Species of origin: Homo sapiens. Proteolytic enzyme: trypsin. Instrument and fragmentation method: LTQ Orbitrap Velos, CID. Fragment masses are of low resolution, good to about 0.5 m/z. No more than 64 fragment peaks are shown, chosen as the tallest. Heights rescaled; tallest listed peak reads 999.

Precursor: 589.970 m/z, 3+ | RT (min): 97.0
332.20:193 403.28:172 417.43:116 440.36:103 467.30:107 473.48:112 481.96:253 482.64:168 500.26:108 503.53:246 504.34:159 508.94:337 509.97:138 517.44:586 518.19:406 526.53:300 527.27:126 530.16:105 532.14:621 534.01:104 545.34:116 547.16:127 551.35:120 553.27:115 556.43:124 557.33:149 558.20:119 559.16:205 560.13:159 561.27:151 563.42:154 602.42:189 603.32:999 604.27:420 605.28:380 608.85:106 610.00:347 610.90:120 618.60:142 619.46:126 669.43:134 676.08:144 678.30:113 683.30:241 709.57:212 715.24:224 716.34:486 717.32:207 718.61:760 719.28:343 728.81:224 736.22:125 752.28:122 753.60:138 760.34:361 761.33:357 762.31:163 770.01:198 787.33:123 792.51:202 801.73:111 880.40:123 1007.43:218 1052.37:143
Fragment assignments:
| m/z | ion |
|---|---|
| 332.20 | y(2) |
| 403.28 | y(3) |
| 508.94 | y(10)++ |
| 532.14 | y(4) |
| 603.32 | y(5) |
| 604.27 | y(5) 13C |
| 610.00 | b(12)-H2O++ |
| 683.30 | b(13)++ |
| 716.34 | y(6) |
| 717.32 | y(6) 13C |
| 718.61 | b(14)++ |
| 752.28 | b(6) |
| 787.33 | y(7) |
| 792.51 | b(15)++ |
| 880.40 | b(8) |
| 1052.37 | b(10) |
Likeliest peptide: NR[Label:13C(6)15N(4)]LENDGATALAEAFR[Label:13C(6)15N(4)] [confident, 99%]
Modified residues: a heavy SILAC label on R2 and a heavy SILAC label on R16
Molecular formula: C61[13C]12H118N16[15N]8O26
Monoisotopic mass: 1766.8814 Da
Matched intensity: 38%
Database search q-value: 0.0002
Species: Homo sapiens
Order not fixed by the main ion series: N1-D6, G7-A8